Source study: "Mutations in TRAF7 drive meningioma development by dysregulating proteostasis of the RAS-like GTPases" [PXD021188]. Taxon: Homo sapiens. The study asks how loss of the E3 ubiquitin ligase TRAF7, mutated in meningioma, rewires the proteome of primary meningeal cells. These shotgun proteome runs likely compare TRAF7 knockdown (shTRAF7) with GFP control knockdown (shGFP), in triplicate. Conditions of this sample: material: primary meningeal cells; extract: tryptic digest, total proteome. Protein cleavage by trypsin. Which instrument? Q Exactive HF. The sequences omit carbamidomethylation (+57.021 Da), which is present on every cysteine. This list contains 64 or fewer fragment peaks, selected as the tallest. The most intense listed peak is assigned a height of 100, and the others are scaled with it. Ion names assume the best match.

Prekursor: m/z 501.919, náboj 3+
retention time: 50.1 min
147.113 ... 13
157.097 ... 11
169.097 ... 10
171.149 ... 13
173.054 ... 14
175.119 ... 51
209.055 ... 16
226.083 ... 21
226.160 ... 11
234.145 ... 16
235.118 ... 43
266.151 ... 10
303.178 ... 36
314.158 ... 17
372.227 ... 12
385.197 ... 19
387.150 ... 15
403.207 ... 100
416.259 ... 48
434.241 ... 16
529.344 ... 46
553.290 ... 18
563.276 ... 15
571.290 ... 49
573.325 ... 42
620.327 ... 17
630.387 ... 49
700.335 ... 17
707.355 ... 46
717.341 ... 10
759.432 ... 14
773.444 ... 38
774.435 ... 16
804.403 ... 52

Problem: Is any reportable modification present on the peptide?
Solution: None to report.

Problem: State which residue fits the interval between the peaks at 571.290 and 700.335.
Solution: Taking the difference yields 129.045, in agreement with glutamate (E), residue mass 129.043.

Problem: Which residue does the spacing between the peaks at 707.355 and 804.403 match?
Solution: The peaks are 97.048 apart, matching proline (P) with residue mass 97.053.

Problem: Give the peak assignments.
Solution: {"147.113": "y1", "169.097": "internal PA", "234.145": "y2", "235.118": "b2", "266.151": "internal PPA", "314.158": "b3-18", "385.197": "b4-18", "387.150": "internal PSSD", "403.207": "b4", "434.241": "internal PPAPA", "553.290": "b6-18", "563.276": "internal PPAPAE", "571.290": "b6", "620.327": "y6", "700.335": "b7", "707.355": "y7", "804.403": "y8"}

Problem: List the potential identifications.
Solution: HPPAPAEPSSDLASK
Estimated probability: 0.99

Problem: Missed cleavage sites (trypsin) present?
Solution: Count: 0.